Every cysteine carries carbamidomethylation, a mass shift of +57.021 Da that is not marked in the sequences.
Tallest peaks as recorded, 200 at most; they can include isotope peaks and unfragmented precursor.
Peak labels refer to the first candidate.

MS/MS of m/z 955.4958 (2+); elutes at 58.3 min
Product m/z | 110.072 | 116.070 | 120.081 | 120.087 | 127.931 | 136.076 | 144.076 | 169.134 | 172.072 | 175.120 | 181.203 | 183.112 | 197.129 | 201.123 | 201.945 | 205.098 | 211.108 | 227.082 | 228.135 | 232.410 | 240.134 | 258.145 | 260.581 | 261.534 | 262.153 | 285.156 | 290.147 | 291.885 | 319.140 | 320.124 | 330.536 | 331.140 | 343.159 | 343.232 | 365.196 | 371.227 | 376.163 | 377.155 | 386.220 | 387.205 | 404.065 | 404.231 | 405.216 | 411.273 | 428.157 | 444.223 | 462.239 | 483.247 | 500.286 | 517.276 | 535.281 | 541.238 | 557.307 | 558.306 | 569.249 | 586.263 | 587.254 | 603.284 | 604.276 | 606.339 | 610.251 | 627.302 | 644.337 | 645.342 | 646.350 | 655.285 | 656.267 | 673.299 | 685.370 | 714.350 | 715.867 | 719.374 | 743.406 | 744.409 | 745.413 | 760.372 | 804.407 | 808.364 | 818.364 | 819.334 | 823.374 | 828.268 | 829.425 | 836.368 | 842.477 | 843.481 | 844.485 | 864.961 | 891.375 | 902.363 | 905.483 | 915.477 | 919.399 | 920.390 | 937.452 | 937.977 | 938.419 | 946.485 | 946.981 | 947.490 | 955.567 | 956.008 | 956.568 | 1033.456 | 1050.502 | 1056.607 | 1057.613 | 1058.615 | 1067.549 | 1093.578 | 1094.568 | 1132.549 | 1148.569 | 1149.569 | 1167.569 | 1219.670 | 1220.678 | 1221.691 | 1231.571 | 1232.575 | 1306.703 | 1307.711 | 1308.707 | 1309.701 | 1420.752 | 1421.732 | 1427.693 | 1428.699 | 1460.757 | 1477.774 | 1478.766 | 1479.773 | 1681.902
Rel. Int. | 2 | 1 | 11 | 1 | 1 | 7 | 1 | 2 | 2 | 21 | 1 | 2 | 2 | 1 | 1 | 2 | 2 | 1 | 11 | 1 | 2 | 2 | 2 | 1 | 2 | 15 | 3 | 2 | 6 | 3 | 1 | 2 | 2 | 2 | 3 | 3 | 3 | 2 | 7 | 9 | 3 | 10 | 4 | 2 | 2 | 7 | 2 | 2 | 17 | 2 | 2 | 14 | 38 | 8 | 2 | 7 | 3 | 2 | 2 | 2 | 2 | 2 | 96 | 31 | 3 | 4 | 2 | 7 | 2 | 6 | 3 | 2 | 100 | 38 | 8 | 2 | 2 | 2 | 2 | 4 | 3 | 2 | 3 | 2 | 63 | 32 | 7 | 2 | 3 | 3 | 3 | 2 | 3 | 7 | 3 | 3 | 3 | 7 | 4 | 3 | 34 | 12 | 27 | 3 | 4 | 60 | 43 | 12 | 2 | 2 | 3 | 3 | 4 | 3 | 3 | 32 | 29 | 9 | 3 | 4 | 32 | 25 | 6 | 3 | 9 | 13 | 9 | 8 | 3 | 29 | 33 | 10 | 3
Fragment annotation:
- 175.120: y1 +R
- 290.147: y2 +D
- 500.286: y4 +PL
- 557.307: y5 +G
- 644.337: y6 +S
- 743.406: y7 +V
- 842.477: y8 +V
- 1056.607: y10 +TL
- 1219.670: y11 +Y
- 1306.703: y12 +S
- 1420.752: y13 +N
- 1477.774: y14 +G
- 228.135: b2 +LN
- 285.156: b3 +G
- 603.284: b6 +FGN
- 804.407: y15-NH3++
- 211.108: b2-NH3
- 586.263: b6-NH3
- 673.299: b7-NH3
- 1148.569: b11-H2O
- 946.485: precursor-NH3++
- 144.076: int NG-CO
- 172.072: int NG
- 205.098: int GF
- 319.140: int NGF
- 376.163: int NGFG
- 120.081: F immonium
- 136.076: Y immonium
- 558.306: y5 M+1
- 645.342: y6 M+1
- 646.350: y6 M+2
- 744.409: y7 M+1
- 745.413: y7 M+2
- 843.481: y8 M+1
- 844.485: y8 M+2
- 946.981: precursor-NH3++ M+1
- 947.490: precursor-NH3++ M+2
- 1057.613: y10 M+1
- 1058.615: y10 M+2
- 1149.569: b11-H2O M+1
- 1220.678: y11 M+1
- 1221.691: y11 M+2
- 1307.711: y12 M+1
- 1308.707: y12 M+2
- 1309.701: y12 M+3
- 1478.766: y14 M+1
- 1479.773: y14 M+2
Top hit: LNGFGNSYTLVVSGPLDR via the M+1 peak
Reliability: possible
Other possibilities: LNGFGN(deam)SYTLVVSGPLDR (possible)
Observed mass: 1908.977 Da (M+1 peak)

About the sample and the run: Species: Homo sapiens. Enzyme: trypsin. Fragmentation used: HCD.